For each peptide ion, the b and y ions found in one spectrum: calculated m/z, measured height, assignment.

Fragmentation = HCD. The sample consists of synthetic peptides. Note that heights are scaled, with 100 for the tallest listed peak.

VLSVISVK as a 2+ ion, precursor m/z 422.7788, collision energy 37
1) 147.113:63 y1
2) 213.160:42 b2
3) 246.181:47 y2
4) 300.192:56 b3
5) 333.213:100 y3
6) 446.297:58 y4
7) 545.366:15 y5
8) 632.398:98 y6
9) 745.482:20 y7

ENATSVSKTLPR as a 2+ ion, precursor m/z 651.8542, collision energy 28
1) 175.119:6 y1
2) 244.093:30 b2
3) 272.172:32 y2
4) 315.130:25 b3
5) 351.219:2 y6++
6) 385.256:18 y3
7) 400.753:2 y7++
8) 416.178:11 b4
9) 444.269:15 y8++
10) 486.303:36 y4
11) 494.793:31 y9++
12) 503.210:3 b5
13) 530.311:51 y10++
14) 587.333:35 y11++
15) 602.278:4 b6
16) 614.398:22 y5
17) 701.430:100 y6
18) 800.499:37 y7
19) 817.405:2 b8
20) 887.531:77 y8
21) 918.453:4 b9
22) 988.579:52 y9
23) 1031.537:7 b10
24) 1059.616:25 y10
25) 1128.589:2 b11

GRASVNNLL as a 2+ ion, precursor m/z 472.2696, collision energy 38
1) 132.102:11 y1
2) 214.130:3 b2
3) 245.186:3 y2
4) 285.167:2 b3
5) 293.159:1 b6++
6) 350.180:4 b7++
7) 359.229:1 y3
8) 372.199:15 b4
9) 406.722:1 b8++
10) 471.267:16 b5
11) 585.310:55 b6
12) 699.353:100 b7
13) 812.437:2 b8

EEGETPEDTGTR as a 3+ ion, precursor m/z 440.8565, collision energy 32
1) 175.119:58 y1
2) 259.092:46 b2
3) 276.167:22 y2
4) 316.114:23 b3
5) 333.188:95 y3
6) 388.183:51 y7++
7) 434.236:95 y4
8) 438.707:11 y8++
9) 445.157:17 b4
10) 546.204:37 b5
11) 549.263:100 y5
12) 678.305:53 y6
13) 775.358:25 y7

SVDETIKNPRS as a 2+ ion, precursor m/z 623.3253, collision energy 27
1) 106.050:2 y1
2) 187.108:21 b2
3) 302.135:21 b3
4) 359.204:37 y3
5) 408.240:11 y7++
6) 431.177:13 b4
7) 472.762:36 y8++
8) 473.247:61 y4
9) 530.275:100 y9++
10) 532.225:16 b5
11) 570.804:20 b10++
12) 579.809:32 y10++
13) 601.342:70 y5
14) 645.309:7 b6
15) 714.426:38 y6
16) 773.404:2 b7
17) 815.473:41 y7
18) 887.447:14 b8
19) 944.516:17 y8
20) 1059.543:63 y9

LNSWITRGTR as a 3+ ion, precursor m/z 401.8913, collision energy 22
1) 175.119:2 y1
2) 228.134:12 b2
3) 245.148:1 y4++
4) 295.672:5 y5++
5) 315.166:2 b3
6) 333.188:1 y3
7) 352.214:14 y6++
8) 488.770:100 y8++
9) 545.791:88 y9++

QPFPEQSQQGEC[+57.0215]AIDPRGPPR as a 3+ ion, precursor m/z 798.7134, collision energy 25
1) 226.119:2 b2
2) 272.172:2 y2
3) 340.204:100 y6++
4) 373.187:7 b3
5) 397.717:6 y7++
6) 426.246:1 y4
7) 454.259:1 y8++
8) 489.778:2 y9++
9) 569.793:5 y10++
10) 599.282:2 b5
11) 634.314:2 y11++
12) 662.825:14 y12++
13) 679.400:19 y6
14) 726.854:11 y13++
15) 727.341:6 b6
16) 790.884:13 y14++
17) 834.400:29 y15++
18) 898.429:14 y16++
19) 962.950:3 y17++
20) 1011.477:21 y18++
21) 1085.011:6 y19++
22) 1110.511:2 b20++
23) 1715.733:2 b15

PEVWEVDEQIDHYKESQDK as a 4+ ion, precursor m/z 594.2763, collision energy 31
1) 147.113:26 y1
2) 227.103:41 b2
3) 262.140:9 y2
4) 326.171:52 b3
5) 390.198:4 y3
6) 477.230:14 y4
7) 512.250:28 b4
8) 517.749:22 y8++
9) 575.262:28 y9++
10) 606.273:14 y5
11) 631.804:51 y10++
12) 641.293:87 b5
13) 695.833:26 y11++
14) 734.368:18 y6
15) 740.361:13 b6
16) 743.331:12 b18+++
17) 760.355:54 y12++
18) 817.868:100 y13++
19) 855.388:14 b7
20) 867.402:21 y14++
21) 897.431:10 y7
22) 931.924:8 y15++
23) 949.434:3 b15++
24) 984.431:3 b8
25) 1034.490:10 y8
26) 1149.517:7 y9

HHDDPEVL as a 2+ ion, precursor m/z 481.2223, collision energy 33
1) 132.102:21 y1
2) 231.170:15 y2
3) 253.093:10 b4++
4) 275.125:25 b2
5) 301.620:10 b5++
6) 366.141:13 b6++
7) 390.152:6 b3
8) 415.675:1 b7++
9) 457.266:1 y4
10) 505.179:60 b4
11) 602.232:10 b5
12) 731.274:100 b6
13) 830.343:13 b7

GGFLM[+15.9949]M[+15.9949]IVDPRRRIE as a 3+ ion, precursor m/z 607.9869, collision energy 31
1) 148.060:12 y1
2) 262.119:16 b3
3) 375.203:3 b4
4) 413.754:100 y6++
5) 471.267:4 y7++
6) 520.802:4 y8++
7) 522.238:2 b5
8) 577.344:4 y9++
9) 650.861:11 y10++
10) 724.379:15 y11++
11) 780.921:7 y12++
12) 781.408:7 b13++
13) 826.501:2 y6
14) 996.453:3 b9